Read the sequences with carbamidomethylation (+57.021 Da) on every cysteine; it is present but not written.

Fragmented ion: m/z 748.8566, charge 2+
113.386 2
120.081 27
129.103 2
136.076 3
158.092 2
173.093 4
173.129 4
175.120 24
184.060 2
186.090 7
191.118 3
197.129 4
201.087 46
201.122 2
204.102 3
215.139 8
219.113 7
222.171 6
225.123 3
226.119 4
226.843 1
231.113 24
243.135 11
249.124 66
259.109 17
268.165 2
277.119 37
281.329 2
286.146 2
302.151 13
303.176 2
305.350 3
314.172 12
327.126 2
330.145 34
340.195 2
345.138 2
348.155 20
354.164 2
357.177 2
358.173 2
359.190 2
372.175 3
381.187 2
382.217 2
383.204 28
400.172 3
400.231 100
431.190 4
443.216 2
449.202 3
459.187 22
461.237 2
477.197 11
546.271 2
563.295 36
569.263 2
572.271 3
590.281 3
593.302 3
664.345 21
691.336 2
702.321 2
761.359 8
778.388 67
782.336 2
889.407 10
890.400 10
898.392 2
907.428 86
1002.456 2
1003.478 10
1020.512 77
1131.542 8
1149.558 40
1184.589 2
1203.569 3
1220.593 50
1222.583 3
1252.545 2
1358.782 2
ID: EFAELENTYPQR
Reliability: 99%
PTMs: none
Error: +2.9 ppm
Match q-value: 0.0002
Protein: NADH-cytochrome b5 reductase (BJF96_g4356, A0A2J8C656)
Species: Verticillium dahliae
Assignments: 120.081 Imm-F | 136.076 Imm-Y | 158.092 y1-NH3 | 173.093 int AE-CO | 175.120 y1 | 191.118 int FA-CO | 201.087 int AE | 215.139 int EL-CO | 219.113 int FA | 225.123 int EL-H2O | 226.119 int PQ | 243.135 int EL | 249.124 a2 | 259.109 b2-H2O | 277.119 b2 | 303.176 y2 | 314.172 int AEL | 330.145 b3-H2O | 348.155 b3 | 354.164 int ELE-H2O | 357.177 int LEN | 372.175 int ELE | 381.187 y6-NH3++ | 383.204 y3-NH3 | 400.231 y3 | 443.216 int AELE | 449.202 a4 | 459.187 b4-H2O | 461.237 int FAEL | 477.197 b4 | 546.271 y4-NH3 | 563.295 y4 | 572.271 b5-H2O | 590.281 b5 | 664.345 y5 | 761.359 y6-NH3 | 778.388 y6 | 890.400 y7-NH3 | 907.428 y7 | 1003.478 y8-NH3 | 1020.512 y8 | 1131.542 y9-H2O | 1149.558 y9 | 1203.569 y10-NH3 | 1220.593 y10

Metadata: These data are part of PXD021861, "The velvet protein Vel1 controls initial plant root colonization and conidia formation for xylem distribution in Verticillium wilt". Sample: Verticillium dahliae JR2. Experimental condition: strain: JR2; material: vegetative mycelium; medium: potato dextrose medium; time: 72 h growth; extract: GFP-Trap affinity pull-down eluate. The digestion used trypsin. Instrument and fragmentation method: Q Exactive HF, HCD.